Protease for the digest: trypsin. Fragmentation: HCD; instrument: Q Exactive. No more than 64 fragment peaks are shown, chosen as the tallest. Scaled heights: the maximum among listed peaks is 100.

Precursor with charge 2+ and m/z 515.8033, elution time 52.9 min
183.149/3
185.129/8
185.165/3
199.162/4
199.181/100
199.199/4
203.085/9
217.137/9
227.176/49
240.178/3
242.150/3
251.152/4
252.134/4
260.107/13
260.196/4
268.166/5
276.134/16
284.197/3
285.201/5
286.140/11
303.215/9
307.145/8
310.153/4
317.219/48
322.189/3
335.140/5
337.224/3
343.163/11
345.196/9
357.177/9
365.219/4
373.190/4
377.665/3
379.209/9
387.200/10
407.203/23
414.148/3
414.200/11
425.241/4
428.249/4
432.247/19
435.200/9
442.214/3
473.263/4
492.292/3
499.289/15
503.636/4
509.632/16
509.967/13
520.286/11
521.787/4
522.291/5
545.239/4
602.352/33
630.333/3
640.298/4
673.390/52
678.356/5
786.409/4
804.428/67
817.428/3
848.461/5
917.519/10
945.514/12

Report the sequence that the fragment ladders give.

The precursor, m/z 515.8033 with charge state 2+, has neutral mass 1029.592 Da.

y-ion series, C-terminus onward, starting at 19.018 (water plus a proton):
y2 260.196: +241.178 = a mass that would fit K + L/I
y3 317.219: +57.023 = G
y4 432.247: +115.028 = D
y6 602.352: +170.105 = a mass that would fit A + V, or G + L/I
y7 673.390: +71.038 = A
y8 804.428: +131.038 = M
y9 917.519: +113.091 = L/I
Spacing between the final y ion and MH+: 113.08 = L/I

Result: LLMA{170.105}DG{241.178}, incomplete where a mass is shown. Read L as L or I.

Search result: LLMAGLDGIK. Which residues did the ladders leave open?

The gap of 170.105 is GL, calculated 170.106.
The gap of 241.178 is IK, calculated 241.179.
Whole peptide: calculated 1029.589 Da, measured 1029.592.

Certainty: near certain
Fragment ions: 199.181 [a2], 203.085 [MA internal], 227.176 [b2], 242.150 [AGL internal], 260.107 [MAG internal], 260.196 [y2], 286.140 [GLD internal], 317.219 [y3], 343.163 [GLDG internal], 357.177 [AGLD internal], 373.190 [LMAG internal], 432.247 [y4], 602.352 [y6], 673.390 [y7], 804.428 [y8], 917.519 [y9]